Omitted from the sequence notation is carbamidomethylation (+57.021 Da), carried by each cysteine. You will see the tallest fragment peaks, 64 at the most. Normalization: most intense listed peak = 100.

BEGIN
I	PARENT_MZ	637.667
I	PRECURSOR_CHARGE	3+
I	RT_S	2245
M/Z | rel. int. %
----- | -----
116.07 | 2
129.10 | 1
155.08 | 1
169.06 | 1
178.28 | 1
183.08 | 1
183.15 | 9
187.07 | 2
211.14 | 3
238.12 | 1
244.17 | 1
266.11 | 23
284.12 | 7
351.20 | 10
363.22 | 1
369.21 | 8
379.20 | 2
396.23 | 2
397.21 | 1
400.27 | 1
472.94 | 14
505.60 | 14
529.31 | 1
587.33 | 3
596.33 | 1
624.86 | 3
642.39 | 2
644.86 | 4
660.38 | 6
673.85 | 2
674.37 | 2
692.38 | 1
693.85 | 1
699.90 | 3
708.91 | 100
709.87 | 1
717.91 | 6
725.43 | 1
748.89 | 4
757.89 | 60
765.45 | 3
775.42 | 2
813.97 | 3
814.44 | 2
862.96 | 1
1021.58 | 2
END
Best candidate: EGPLPAARPAGAT[Phospho]LERPK
Certainty: near certain, 98%
Elemental formula: C80H136N25O27P
Monoisotopic mass: 1909.9775 Da
Intensity explained: 78%
Bonds covered: 8 of 17
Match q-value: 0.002
Protein match: Receptor tyrosine-protein kinase erbB-2 (ERBB2, P04626)
Residues: 1154-1171
Precursor neutral mass: 1909.979 Da
Fragment ions:
ion	m/z
y2	244.17
y3	400.27
y4	529.31
y5	642.39
y12^2	673.85
y14^2	757.89
y15^2	814.44
y16^2	862.96
b2	187.07
b3	284.12
b4	397.21
y1-H2O	129.10
y6-H3PO4	725.43
y6-H3PO4^2	363.22
y10-H3PO4	1021.58
y12-H3PO4^2	624.86
y13-H3PO4^2	660.38
y14-H3PO4^2	708.91
y14-H2O^2	748.89
y15-H3PO4^2	765.45
y16-H3PO4^2	813.97
b2-H2O	169.06
b3-H2O	266.11
b4-H2O	379.20
a4	369.21
internal GP	155.08
internal PL-CO	183.15
internal PL	211.14
internal PAAR	396.23

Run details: The specimen is from Homo sapiens. Experimental condition: strain: U2OS; material: cells; genotype: overexpression of TMEM55B-GFP; extract: GFP immunoprecipitation, gel bands. Cleavage enzyme: trypsin. Peptides were fragmented with HCD and the spectra were recorded on Orbitrap Fusion Lumos.